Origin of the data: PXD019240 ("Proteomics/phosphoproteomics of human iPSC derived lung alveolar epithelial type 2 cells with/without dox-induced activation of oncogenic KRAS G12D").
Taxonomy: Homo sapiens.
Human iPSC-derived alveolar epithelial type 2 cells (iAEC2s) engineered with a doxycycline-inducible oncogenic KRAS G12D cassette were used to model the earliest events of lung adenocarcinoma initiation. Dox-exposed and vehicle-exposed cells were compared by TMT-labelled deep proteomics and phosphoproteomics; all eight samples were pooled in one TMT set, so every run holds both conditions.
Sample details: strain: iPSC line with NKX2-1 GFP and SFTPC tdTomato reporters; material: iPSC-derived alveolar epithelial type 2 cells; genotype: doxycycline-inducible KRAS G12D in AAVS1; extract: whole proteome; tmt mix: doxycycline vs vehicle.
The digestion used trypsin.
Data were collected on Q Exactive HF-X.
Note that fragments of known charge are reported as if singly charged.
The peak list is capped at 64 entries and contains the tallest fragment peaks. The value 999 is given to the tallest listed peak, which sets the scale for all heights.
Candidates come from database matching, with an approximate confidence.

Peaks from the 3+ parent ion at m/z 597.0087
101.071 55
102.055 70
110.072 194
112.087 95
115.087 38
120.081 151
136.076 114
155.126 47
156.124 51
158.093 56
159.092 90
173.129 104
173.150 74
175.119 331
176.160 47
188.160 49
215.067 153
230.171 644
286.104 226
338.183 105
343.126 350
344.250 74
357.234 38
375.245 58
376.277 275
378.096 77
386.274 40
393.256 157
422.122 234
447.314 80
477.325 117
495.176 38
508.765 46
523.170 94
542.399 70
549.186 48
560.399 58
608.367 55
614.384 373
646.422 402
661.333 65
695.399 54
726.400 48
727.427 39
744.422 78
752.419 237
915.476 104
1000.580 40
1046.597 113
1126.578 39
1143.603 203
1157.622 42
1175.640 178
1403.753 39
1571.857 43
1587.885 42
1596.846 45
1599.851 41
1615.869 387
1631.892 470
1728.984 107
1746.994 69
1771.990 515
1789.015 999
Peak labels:
  175.119 y1
  646.422 y3
  1046.597 y6
  1175.640 y7
  1403.753 y9
  386.274 b1
  614.384 b3
  1143.603 b7
  158.093 y1-NH3
  744.422 y4-NH3
  1157.622 y7-H2O
  726.400 b4-NH3
  1126.578 b7-NH3
  1789.015 parent
  102.055 immonium E
  112.087 immonium R-NH3
  159.092 immonium W
  230.171 tag ion
Peptide call: (tmt)-RLDEWVDK(tmt)NR
ID confidence: confident, 99%
PTMs: a TMT 6/10/11-plex tag on the N-terminus and a TMT 6/10/11-plex tag on K8 | Elemental formula: C73[13C]8H131N21[15N]2O22 | Calculated mass: 1788.0048 Da | Error: -0.3 ppm | Matched intensity: 41% | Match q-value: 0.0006 | Organism: Homo sapiens | Residues the ladder does not order: L2-D3, W5-D7, K8-N9